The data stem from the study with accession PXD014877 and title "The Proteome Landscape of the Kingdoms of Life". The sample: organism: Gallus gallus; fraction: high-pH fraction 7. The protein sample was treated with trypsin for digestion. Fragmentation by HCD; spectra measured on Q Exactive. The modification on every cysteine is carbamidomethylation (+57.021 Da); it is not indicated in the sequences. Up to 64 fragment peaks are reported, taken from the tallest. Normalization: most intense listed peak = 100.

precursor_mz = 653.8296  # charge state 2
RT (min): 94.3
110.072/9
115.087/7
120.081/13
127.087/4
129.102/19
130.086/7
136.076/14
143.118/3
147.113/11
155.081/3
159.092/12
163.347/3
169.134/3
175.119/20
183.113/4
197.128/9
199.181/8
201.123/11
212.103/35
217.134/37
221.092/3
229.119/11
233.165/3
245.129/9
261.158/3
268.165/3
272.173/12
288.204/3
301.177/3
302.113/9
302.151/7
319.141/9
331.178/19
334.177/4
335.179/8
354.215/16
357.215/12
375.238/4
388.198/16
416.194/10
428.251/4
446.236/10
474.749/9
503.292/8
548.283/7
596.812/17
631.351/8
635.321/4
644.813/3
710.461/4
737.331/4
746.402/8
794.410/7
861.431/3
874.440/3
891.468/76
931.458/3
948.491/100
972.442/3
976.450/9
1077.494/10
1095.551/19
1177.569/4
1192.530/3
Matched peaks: 175.119 y1 +R, 288.204 y2 +L, 375.238 y3 +S, 503.292 y4 +Q, 631.351 y5 +Q, 794.410 y6 +Y, 891.468 y7 +P, 446.236 y7^2+, 948.491 y8 +G, 474.749 y8^2+, 1095.551 y9 +F, 548.283 y9^2+, 596.812 y10^2+ +P, 212.103 b3 +GGP, 416.194 b5 +FG, 874.440 y7-17, 931.458 y8-17, 388.198 a5, 127.087 int(GP-28), 155.081 int(GP), 183.113 int(SL-18), 201.123 int(SL), 217.134 int(PF-28), 245.129 int(PF), 302.151 int(GPF), 120.081 Imm-F, 136.076 Imm-Y
Leading candidate: GGPFGPYQQSLR
Probability: 0.99
PTMs: none
Monoisotopic mass: 1305.6466 Da
Mass error: -1.5 ppm
Share of listed intensity explained: 63%
Cleavages seen: 10 of 11
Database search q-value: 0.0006
From protein: Nondiscriminating glutamyl-tRNA synthetase EARS2, mitochondrial (EARS2, Q5ZJ66)
Protein positions: 88-99
Taxon: Gallus gallus
Neutral mass: 1305.645 Da
Residues the ladder does not order: none